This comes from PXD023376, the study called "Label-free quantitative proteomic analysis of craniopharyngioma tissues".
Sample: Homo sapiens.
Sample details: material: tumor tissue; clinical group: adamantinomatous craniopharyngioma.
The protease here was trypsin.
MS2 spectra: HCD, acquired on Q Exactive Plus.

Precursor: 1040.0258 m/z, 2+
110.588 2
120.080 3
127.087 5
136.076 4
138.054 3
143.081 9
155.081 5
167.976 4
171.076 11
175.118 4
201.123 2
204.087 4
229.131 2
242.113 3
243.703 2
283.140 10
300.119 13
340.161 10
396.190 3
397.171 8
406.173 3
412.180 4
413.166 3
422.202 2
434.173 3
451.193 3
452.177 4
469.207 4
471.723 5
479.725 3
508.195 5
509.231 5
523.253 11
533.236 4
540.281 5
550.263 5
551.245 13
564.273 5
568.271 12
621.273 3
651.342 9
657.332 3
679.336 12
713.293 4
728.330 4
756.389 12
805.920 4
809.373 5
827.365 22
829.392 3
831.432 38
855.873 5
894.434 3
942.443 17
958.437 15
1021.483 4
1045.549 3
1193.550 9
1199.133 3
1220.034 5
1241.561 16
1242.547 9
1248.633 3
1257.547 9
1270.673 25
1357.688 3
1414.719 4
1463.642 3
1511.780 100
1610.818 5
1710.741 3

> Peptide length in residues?
A total of 21 residues.

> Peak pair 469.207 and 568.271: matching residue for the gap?
The residue matching the gap of 99.064 is valine (V), residue mass 99.068.

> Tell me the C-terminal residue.
Arginine, i.e. R.

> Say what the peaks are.
y1	175.118
y5	564.273
y8	831.432
y10	1045.549
y12	1270.673
y13	1357.688
y14	1414.719
y15	1511.780
y15++	756.389
y16	1610.818
y16++	805.920
b2	155.081
b4	340.161
b5	469.207
b6	568.271
b9	809.373
b13	1248.633
b5-H2O	451.193
b5-NH3	452.177
b6-H2O	550.263
b6-NH3	551.245
a2	127.087
int(IS)	201.123
int(PGS)	242.113
int(PGQ)	283.140
int(PGQE)	412.180

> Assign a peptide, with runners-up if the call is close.
- GPGQEVPGSPQTLPGISSSQR: 99%

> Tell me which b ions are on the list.
b2, b4, b5, b6, b9 and b13.